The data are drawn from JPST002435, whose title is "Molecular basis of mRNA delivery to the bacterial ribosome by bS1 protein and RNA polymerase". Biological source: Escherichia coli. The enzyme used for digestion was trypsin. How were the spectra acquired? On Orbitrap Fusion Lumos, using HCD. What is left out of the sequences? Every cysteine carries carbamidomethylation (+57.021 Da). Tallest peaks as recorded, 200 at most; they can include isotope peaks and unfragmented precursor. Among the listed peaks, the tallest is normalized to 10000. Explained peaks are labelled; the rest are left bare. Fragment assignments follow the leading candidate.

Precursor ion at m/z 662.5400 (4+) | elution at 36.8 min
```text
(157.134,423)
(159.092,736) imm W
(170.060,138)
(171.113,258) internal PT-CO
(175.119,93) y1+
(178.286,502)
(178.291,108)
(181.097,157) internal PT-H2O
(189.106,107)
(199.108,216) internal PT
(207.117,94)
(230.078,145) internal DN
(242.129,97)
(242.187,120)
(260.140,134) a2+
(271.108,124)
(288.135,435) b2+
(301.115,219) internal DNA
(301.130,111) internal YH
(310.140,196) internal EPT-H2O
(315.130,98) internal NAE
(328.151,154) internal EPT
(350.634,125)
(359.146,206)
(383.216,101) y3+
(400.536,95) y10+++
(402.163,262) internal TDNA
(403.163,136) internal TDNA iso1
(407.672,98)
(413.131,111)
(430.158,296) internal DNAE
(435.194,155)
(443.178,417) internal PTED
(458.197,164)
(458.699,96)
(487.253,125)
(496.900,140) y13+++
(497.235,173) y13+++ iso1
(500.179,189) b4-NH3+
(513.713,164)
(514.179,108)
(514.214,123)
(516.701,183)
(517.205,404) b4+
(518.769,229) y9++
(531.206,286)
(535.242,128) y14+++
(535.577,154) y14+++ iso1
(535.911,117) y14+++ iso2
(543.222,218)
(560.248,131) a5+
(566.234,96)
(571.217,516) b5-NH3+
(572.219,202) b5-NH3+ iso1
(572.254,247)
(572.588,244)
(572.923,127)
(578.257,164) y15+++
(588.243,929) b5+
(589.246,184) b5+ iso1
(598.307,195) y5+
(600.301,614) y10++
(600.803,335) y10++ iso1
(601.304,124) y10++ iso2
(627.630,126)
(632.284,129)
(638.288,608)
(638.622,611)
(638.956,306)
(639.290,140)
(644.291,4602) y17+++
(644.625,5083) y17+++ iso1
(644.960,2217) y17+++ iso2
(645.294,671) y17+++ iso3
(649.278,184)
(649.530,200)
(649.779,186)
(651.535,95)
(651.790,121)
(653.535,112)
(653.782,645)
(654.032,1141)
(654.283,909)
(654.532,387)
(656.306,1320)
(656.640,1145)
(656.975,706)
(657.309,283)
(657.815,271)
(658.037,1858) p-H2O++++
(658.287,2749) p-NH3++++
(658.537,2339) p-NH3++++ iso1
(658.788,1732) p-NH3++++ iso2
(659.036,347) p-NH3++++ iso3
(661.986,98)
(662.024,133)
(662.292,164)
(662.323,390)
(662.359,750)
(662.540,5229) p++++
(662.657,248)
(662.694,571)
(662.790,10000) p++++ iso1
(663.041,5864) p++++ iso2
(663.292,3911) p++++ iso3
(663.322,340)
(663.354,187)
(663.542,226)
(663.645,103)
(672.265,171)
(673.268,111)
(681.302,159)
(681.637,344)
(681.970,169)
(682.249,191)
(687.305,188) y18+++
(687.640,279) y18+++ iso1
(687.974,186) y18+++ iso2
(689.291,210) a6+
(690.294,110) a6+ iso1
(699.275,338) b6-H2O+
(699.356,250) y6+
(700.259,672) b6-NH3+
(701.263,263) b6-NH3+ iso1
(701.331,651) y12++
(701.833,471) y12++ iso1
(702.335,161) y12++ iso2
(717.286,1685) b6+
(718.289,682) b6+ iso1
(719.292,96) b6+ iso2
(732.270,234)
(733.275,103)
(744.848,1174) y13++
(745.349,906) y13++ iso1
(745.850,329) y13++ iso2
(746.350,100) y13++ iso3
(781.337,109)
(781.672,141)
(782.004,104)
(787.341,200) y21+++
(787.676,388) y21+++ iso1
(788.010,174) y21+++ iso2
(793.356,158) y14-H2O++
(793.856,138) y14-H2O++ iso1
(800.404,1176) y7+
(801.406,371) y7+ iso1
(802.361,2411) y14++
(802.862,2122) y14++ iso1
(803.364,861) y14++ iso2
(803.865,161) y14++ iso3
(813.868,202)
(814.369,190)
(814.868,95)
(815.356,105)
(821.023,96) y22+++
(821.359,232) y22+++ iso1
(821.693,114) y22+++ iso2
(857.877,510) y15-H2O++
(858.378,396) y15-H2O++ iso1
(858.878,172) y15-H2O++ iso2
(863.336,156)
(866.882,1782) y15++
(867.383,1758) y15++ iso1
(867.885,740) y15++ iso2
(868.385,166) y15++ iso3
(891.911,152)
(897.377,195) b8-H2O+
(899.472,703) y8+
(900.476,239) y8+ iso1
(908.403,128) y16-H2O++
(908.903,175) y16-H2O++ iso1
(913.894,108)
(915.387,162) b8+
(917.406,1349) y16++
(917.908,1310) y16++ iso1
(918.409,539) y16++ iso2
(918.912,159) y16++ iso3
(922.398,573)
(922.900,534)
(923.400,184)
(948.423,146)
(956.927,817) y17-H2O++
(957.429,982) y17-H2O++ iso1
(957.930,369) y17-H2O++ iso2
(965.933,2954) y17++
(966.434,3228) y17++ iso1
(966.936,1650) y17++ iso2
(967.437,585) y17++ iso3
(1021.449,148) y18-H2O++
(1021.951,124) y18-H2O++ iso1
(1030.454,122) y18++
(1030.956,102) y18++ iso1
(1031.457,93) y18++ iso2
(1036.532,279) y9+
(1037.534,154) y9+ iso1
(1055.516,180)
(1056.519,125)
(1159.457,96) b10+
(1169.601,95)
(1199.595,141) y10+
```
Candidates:
* WTDNAEPTEDSSDYHVTTSQHAR: very strong, 99%
Modifications: none
Theoretical neutral mass: 2646.1219 Da
Share of listed intensity explained: 81%
Backbone bonds with an ion: 18 of 22
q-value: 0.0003
Protein: Translation initiation factor IF-2 (infB, P0A706)
Protein positions: 215-237
Protein's organism: Escherichia coli
Measured neutral mass: 2646.131 Da
Order not fixed by the main ion series: D3-N4, S12-D13, S19-Q20, H21-A22